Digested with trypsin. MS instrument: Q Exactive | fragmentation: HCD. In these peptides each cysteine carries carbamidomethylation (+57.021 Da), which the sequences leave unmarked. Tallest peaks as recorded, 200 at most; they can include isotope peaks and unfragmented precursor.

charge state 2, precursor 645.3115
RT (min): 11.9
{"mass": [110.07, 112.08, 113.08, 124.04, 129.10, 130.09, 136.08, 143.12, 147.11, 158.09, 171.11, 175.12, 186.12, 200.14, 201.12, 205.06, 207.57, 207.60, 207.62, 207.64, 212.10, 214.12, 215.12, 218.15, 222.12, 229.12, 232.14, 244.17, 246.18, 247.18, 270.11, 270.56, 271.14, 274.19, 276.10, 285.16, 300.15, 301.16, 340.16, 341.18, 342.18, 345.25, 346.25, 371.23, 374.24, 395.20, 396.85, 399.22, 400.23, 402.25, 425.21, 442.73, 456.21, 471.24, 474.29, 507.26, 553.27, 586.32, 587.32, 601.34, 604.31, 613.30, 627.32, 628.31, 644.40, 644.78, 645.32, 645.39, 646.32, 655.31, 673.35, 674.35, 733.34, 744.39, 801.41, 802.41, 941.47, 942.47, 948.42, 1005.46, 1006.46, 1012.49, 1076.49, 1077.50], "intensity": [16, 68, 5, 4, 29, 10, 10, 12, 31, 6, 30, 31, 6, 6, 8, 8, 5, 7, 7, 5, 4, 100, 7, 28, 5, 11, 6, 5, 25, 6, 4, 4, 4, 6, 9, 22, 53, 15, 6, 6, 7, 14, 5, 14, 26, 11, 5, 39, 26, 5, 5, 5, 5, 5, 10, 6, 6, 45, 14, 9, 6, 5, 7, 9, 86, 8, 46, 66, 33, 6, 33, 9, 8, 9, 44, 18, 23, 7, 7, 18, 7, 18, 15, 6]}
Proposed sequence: GK(+27.99)AGM(+15.99)GASPDGVAK - leaning; or (+27.99)-GKAGM(+15.99)GASPDGVAK - doubtful
Precursor neutral mass: 1288.608 Da
Assignments (first sequence): 129.10 -> y1-H2O, 130.09 -> y1-NH3, 147.11 -> y1, 186.12 -> a2, 200.14 -> y2-H2O, 201.12 -> y2-NH3, 214.12 -> b2, 218.15 -> y2, 270.11 -> internal PDG, 276.10 -> internal AGM(+15.99), 285.16 -> b3, 342.18 -> b4, 374.24 -> y4, 425.21 -> b5-CH4SO, 586.32 -> y6, 587.32 -> y6+i, 673.35 -> y7, 674.35 -> y7+i, 744.39 -> y8, 801.41 -> y9, 802.41 -> y9+i, 1005.46 -> y11